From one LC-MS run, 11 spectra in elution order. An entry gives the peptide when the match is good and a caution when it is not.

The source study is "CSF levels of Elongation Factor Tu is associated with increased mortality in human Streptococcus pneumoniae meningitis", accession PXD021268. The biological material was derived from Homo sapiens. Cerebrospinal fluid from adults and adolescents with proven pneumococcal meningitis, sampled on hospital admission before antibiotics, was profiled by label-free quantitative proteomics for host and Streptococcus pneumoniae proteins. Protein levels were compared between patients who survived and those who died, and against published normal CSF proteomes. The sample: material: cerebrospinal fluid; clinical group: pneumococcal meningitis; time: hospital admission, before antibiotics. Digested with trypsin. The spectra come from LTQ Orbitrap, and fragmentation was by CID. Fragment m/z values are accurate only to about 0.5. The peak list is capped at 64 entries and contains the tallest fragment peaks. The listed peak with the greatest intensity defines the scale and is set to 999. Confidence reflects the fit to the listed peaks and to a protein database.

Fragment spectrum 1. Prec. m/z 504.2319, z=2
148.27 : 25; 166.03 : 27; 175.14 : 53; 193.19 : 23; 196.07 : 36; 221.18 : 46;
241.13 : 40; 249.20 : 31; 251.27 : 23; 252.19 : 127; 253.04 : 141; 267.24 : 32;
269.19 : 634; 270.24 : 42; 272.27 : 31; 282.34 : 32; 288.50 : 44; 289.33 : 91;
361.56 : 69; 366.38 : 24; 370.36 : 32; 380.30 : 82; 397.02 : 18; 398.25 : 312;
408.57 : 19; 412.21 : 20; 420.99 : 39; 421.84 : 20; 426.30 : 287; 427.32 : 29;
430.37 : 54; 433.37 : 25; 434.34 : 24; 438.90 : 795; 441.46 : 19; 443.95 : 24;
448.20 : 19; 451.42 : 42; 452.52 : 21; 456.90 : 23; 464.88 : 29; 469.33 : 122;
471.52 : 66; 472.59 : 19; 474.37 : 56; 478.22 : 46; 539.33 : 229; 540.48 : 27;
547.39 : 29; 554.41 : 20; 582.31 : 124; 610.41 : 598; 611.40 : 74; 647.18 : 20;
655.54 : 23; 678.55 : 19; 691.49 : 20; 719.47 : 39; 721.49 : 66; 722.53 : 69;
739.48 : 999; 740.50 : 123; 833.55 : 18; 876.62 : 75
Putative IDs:
  MHEALHNR	firm
Peak annotations: 739.48 = y6, 438.90 = y7++, 269.19 = b2, 610.41 = y5, 398.25 = b3, 426.30 = y3, 539.33 = y4, 252.19 = b2-NH3, 582.31 = b5, 740.50 = y6 13C, 469.33 = b4, 289.33 = y2, 380.30 = b3-H2O, 876.62 = y7, 611.40 = y5 13C, 722.53 = y6-NH3, 721.49 = y6-H2O, 175.14 = y1, 241.13 = a2, 719.47 = b6, 272.27 = y2-NH3, 427.32 = y3 13C, 540.48 = y4 13C, 251.27 = b2-H2O

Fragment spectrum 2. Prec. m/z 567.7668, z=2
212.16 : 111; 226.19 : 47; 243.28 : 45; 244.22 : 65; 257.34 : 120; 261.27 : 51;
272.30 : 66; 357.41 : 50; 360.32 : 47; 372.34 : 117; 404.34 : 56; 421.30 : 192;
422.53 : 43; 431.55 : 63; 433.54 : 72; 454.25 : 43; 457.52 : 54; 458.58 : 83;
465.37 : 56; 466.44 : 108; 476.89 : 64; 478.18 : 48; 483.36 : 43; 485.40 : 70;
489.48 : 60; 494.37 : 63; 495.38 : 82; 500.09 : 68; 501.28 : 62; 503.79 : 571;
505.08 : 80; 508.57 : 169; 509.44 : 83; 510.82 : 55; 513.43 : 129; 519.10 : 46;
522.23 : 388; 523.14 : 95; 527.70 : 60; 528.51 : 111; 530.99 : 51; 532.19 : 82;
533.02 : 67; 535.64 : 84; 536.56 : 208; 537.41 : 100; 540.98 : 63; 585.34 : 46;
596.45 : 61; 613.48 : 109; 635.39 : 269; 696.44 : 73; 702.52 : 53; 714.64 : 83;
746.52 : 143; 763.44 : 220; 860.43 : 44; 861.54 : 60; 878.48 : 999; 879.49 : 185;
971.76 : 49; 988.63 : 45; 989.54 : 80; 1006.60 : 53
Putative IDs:
  (cam)-AKDQLTC(cam)NK	fair
Peak annotations: 878.48 = y7, 503.79 = y8++, 522.23 = y4, 635.39 = y5, 763.44 = y6, 421.30 = y3, 879.49 = y7 13C, 746.52 = y6-NH3, 257.34 = b2, 372.34 = b3, 613.48 = b5, 523.14 = y4 13C, 714.64 = b6, 989.54 = y8-NH3, 696.44 = b6-H2O, 244.22 = y2-NH3, 596.45 = b5-NH3, 861.54 = y7-NH3, 404.34 = y3-NH3, 1006.60 = y8, 261.27 = y2, 243.28 = y2-H2O, 860.43 = y7-H2O, 483.36 = b4-NH3

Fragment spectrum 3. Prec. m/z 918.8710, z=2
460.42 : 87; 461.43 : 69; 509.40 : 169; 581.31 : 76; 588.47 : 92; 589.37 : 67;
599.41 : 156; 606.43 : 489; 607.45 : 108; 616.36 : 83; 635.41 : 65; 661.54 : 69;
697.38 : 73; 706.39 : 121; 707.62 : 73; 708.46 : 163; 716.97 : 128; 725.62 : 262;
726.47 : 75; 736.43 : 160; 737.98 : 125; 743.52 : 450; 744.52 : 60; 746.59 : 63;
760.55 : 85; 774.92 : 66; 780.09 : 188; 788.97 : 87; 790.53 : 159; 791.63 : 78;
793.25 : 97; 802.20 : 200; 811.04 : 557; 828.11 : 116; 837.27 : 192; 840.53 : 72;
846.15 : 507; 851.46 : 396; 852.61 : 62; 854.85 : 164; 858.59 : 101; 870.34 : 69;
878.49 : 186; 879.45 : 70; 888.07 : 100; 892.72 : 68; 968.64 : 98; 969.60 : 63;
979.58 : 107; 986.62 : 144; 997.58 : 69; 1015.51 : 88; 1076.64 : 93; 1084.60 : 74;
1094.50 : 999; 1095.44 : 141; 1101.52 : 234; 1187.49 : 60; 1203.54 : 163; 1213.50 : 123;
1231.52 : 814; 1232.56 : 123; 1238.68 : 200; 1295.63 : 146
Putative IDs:
  TDTSH(cam)HDQDHPTFNK	fair
  TDTSHH(cam)DQDHPTFNK	speculative
Too few site-determining ions to place the modification firmly.
Peak annotations for the leading candidate: 1094.50 = b9, 1231.52 = b10, 811.04 = y13++, 846.15 = b14++, 606.43 = y5, 743.52 = y6, 851.46 = b7, 1101.52 = y9, 1238.68 = y10, 509.40 = y4, 708.46 = a6, 736.43 = b6, 599.41 = b5, 986.62 = y8, 1095.44 = b9 13C, 716.97 = y11++, 1213.50 = b10-H2O, 1232.56 = b10 13C, 607.45 = y5 13C, 979.58 = b8, 858.59 = y7, 588.47 = y5-H2O, 788.97 = b13++, 760.55 = y12++, 616.36 = b10++, 581.31 = b5-H2O, 1084.60 = y9-NH3, 840.53 = y7-H2O, 852.61 = b7 13C, 744.52 = y6 13C

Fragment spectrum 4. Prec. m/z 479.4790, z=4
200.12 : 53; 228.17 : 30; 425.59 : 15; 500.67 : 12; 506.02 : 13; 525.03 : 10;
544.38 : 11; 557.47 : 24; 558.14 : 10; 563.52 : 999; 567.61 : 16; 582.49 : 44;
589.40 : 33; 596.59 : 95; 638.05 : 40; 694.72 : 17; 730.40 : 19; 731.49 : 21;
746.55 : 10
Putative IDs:
  (cam)-AVGDKLPEC(cam)EAVC(cam)GKPK	tentative
  AVGD(cam)KLPEC(cam)EAVC(cam)GKPK	speculative
Too few site-determining ions to place the modification firmly.
Peak annotations for the leading candidate: 563.52 = y15+++, 596.59 = y16+++, 200.12 = a2, 638.05 = y11++, 228.17 = b2

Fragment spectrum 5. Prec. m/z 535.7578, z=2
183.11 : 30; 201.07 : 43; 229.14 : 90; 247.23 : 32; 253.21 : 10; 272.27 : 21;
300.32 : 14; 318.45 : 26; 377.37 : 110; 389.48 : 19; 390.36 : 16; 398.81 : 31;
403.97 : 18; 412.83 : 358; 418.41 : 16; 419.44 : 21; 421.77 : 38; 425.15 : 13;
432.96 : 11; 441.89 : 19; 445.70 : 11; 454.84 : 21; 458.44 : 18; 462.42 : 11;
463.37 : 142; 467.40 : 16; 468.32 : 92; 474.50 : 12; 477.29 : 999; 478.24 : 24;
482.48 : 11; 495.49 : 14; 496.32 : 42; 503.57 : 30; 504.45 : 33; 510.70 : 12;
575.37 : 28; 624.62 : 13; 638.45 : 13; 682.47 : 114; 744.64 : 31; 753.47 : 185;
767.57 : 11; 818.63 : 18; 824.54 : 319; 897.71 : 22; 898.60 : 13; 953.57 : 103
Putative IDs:
  RGPGGAWAAEV	firm
Peak annotations: 477.29 = b10++, 412.83 = b9++, 824.54 = b9, 753.47 = b8, 682.47 = b7, 377.37 = b8++, 953.57 = b10, 468.32 = a6 or b10-H2O++, 229.14 = y2-H2O, 496.32 = b6, 247.23 = y2, 575.37 = y5, 318.45 = y3

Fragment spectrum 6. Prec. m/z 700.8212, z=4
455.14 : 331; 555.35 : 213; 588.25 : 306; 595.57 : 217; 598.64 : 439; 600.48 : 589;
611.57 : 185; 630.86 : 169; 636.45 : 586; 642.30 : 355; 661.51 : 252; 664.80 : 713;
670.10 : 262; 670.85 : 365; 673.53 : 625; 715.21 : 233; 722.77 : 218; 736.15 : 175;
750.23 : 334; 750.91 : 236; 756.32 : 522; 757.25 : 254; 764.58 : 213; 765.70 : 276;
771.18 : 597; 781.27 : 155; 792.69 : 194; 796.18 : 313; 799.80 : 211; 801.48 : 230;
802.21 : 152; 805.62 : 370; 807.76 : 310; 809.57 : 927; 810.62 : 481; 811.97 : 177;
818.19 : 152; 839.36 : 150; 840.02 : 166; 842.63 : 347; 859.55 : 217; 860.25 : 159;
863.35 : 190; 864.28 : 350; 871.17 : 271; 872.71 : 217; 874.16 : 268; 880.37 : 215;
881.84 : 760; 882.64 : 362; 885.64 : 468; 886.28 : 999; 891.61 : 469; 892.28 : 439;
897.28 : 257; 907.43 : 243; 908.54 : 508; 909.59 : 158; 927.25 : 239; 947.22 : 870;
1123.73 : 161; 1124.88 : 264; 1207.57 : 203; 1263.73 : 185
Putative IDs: none found

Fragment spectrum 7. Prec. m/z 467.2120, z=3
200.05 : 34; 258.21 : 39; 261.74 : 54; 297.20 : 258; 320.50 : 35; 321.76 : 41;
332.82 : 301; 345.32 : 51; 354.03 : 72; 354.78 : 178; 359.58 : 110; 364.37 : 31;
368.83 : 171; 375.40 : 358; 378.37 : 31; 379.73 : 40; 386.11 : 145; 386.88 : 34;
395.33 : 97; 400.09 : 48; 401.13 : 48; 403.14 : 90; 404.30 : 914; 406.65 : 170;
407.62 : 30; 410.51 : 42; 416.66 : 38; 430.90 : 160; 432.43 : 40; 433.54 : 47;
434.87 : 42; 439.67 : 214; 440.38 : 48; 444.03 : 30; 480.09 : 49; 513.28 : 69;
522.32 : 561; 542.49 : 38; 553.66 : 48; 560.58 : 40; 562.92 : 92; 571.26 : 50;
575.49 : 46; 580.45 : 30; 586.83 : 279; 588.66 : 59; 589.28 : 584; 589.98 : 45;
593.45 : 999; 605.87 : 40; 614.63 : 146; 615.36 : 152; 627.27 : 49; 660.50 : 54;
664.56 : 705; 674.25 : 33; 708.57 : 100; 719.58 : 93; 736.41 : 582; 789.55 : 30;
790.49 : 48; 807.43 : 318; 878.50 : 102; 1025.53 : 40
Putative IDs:
  (cam)-AVMDDFAAFVEK	fair
  AVMDD(cam)FAAFVEK	speculative
Too few site-determining ions to place the modification firmly.
Peak annotations for the leading candidate: 593.45 = y5, 404.30 = b7++, 664.56 = y6, 589.28 = b5, 736.41 = b6, 522.32 = y4, 375.40 = y3, 807.43 = b7, 332.82 = y6++, 586.83 = y10++, 297.20 = y5++, 439.67 = b8++, 368.83 = b6++, 406.65 = y7++, 430.90 = b8-H2O++, 878.50 = b8, 395.33 = b7-H2O++, 562.92 = b10++, 571.26 = b5-H2O, 575.49 = y5-H2O, 1025.53 = b9, 258.21 = y2-H2O

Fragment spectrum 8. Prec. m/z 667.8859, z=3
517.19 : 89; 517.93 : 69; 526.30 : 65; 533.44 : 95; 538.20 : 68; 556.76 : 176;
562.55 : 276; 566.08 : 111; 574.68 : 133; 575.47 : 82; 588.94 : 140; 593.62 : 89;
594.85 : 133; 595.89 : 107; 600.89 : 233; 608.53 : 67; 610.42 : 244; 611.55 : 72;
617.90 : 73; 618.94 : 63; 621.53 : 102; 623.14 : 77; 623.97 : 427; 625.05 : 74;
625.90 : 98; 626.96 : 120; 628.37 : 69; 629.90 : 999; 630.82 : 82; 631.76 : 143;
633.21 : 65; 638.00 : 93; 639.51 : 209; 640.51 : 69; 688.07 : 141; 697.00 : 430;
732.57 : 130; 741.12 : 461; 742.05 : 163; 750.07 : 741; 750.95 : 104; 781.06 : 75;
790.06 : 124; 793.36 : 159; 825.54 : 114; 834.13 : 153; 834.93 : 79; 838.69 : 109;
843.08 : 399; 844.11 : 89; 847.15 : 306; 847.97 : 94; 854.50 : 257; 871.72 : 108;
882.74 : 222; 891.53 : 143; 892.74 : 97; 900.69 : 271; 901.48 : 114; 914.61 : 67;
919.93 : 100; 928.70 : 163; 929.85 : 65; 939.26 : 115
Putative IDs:
  DSDWPFC(cam)SDEDWNYK and a calcium ion in place of two protons (+37.947 Da), position not fixed by the fragments	speculative
Peak annotations: 750.07 = y11++, 697.00 = b11++, 843.08 = y12++, 847.15 = b13++, 900.69 = y13++, 854.50 = y6, 610.42 = y4, 639.51 = b10++, 790.06 = b12++, 611.55 = y4 13C

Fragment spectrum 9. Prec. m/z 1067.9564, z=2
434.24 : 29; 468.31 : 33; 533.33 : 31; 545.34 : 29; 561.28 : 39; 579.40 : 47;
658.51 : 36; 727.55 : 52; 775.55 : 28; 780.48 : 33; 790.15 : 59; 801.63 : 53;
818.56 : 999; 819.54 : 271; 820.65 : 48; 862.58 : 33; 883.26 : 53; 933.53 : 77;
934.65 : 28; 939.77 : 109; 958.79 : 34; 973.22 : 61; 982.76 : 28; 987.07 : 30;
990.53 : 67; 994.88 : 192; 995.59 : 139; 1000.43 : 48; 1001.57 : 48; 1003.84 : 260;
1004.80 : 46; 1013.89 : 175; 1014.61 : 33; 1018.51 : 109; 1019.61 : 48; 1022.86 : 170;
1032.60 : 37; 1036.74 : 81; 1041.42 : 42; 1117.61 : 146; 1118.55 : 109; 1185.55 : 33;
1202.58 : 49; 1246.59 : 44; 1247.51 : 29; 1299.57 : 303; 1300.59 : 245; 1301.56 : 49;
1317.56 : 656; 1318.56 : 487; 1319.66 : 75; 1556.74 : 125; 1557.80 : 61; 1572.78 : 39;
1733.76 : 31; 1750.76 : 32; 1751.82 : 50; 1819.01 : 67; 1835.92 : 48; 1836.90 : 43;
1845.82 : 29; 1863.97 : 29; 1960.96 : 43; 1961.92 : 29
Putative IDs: none found

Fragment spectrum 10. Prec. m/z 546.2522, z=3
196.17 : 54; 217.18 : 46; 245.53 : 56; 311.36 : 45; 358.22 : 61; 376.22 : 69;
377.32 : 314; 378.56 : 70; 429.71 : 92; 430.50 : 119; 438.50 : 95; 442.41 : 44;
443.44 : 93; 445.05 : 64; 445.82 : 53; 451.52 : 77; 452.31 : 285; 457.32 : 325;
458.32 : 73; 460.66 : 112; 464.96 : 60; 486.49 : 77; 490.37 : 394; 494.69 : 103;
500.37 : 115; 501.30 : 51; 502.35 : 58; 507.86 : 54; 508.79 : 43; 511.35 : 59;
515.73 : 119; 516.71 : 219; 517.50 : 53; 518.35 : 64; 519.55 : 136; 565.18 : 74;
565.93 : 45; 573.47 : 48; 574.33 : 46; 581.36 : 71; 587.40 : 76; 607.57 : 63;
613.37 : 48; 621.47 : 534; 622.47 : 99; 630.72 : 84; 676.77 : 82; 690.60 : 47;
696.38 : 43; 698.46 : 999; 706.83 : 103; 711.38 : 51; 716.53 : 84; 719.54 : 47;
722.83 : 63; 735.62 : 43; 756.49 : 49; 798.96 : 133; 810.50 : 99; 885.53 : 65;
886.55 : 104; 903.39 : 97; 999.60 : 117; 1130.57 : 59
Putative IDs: not identified

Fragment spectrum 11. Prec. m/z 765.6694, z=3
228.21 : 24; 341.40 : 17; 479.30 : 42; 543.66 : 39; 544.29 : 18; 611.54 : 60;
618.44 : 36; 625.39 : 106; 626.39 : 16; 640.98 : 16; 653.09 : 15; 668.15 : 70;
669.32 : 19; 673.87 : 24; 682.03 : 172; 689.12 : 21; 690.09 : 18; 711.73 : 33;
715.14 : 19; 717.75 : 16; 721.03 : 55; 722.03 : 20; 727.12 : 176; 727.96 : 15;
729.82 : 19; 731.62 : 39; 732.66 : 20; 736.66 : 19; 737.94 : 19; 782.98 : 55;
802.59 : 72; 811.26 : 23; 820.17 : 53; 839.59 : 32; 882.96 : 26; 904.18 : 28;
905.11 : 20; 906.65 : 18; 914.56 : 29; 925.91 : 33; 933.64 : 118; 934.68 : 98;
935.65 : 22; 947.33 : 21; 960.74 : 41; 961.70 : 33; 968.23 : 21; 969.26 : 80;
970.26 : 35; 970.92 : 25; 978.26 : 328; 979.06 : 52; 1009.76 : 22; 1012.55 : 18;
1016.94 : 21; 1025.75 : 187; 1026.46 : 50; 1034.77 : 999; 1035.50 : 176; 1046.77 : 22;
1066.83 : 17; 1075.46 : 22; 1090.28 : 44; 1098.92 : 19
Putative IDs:
  VQLSNDFDEYIMAIEQTIK with a calcium ion in place of two protons (+37.947 Da); the site is not settled	good
Peak annotations: 1034.77 = y17++, 978.26 = y16++, 1025.75 = y17-H2O++, 682.03 = b11++, 933.64 = y8, 625.39 = b10++, 802.59 = y7, 782.98 = b13++, 731.62 = y6, 618.44 = y5, 839.59 = b14++, 904.18 = b15++, 228.21 = b2, 1046.77 = y9, 968.23 = b16++, 732.66 = y6 13C